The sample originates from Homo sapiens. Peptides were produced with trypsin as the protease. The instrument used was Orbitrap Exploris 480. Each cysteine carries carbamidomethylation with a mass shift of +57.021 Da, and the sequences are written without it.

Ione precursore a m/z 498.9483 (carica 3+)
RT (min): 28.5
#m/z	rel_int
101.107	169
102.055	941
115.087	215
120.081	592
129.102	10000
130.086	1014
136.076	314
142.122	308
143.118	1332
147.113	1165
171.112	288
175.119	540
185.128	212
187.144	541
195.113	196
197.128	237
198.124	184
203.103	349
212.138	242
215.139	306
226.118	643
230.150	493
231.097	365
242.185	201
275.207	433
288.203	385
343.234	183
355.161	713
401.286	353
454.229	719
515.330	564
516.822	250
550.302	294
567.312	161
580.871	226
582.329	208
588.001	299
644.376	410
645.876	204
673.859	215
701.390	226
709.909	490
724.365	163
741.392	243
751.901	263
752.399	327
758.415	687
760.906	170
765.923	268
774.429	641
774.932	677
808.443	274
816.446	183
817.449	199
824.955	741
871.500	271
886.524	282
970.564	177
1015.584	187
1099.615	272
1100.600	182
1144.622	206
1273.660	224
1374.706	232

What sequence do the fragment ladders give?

The precursor's neutral mass is 1493.823 Da, given m/z 498.9483 and charge 3+.

y ladder as read from the C-terminus, with water plus a proton (19.018) as the base:
y1 175.119: +156.101 = R
y2 288.203: +113.084 = L/I
y3 401.286: +113.083 = L/I
y4 515.330: +114.044 = N
y5 644.376: +129.046 = E
y6 758.415: +114.039 = N
y7 871.500: +113.085 = L/I
y8 970.564: +99.064 = V
y9 1099.615: +129.051 = E
Delta (MH+ - last y): 395.22 = an open gap

Sequence with mass gaps: [395.22 Da]EVLNENLLR. Leu and Ile weigh the same, so both are written L.

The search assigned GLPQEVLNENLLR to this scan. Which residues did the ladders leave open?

GLPQ accounts for the 395.22 gap (calc. 395.217).
Its calculated mass is 1493.820 Da, and the precursor gives 1493.823.

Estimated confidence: almost certain
Peak assignments: 102.055 (Imm-E), 143.118 (a2), 171.112 (b2), 175.119 (y1), 288.203 (y2), 401.286 (y3), 515.330 (y4), 550.302 (y9++), 644.376 (y5), 741.392 (y6-NH3), 758.415 (y6), 871.500 (y7), 970.564 (y8), 1099.615 (y9)